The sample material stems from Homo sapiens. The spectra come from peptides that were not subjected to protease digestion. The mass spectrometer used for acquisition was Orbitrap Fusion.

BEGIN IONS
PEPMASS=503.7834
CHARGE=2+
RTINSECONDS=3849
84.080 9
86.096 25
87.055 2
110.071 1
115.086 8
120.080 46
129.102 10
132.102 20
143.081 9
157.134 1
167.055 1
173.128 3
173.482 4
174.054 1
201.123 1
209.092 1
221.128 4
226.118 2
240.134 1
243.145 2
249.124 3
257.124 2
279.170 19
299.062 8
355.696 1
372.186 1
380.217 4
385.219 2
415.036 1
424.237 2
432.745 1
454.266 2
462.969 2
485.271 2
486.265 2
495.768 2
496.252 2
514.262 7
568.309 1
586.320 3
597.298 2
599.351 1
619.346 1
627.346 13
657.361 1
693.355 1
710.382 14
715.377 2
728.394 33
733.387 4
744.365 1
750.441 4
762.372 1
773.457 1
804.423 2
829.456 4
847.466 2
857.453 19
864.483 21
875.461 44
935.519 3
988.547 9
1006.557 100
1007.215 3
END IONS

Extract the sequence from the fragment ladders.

Precursor (2+) at m/z 503.7834: neutral mass 1005.552 Da.

y ladder (C-terminus first), start = water + proton (19.018):
y1 132.102: +113.084 = L/I
y2 279.170: +147.068 = F
y3 380.217: +101.047 = T
y(n) 750.441: +370.224 = residues not identified by this step
y(n) 864.483: +114.042 = N
y(n) 935.519: +71.036 = A
Last y -> MH+ (whole peptide): 71.04 = A

Start at 1.007 (a proton) and follow the b series from the N-terminus:
b2 143.081: +142.074 = tentatively A + A
b3 257.124: +114.043 = N
b4 385.219: +128.095 = K
b5 514.262: +129.043 = E
b6 627.346: +113.084 = L/I
b7 728.394: +101.048 = T
b8 875.461: +147.067 = F
MH+ minus water minus the last b ion: 113.09 = L/I

The peptide that matches is AANKELTFL, with a calculated mass of 1005.549 Da. The steps do not tell L from I, so the letters chosen there are not shown by the ladders.

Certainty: 99%
Peak labels:
  84.080 immonium K-NH3
  86.096 immonium L/I
  87.055 immonium N
  115.086 a2
  120.080 immonium F
  132.102 y1
  143.081 b2
  243.145 internal NK
  249.124 b5-NH3 2+
  257.124 b3
  279.170 y2
  355.696 b7-H2O 2+
  372.186 internal NKE
  380.217 y3
  385.219 b4
  432.745 y7 2+
  485.271 internal NKEL
  486.265 a5
  496.252 b5-H2O
  514.262 b5
  599.351 a6
  627.346 b6
  710.382 b7-H2O
  728.394 b7
  750.441 y6
  847.466 a8
  857.453 b8-H2O
  864.483 y7
  875.461 b8
  935.519 y8
  1006.557 parent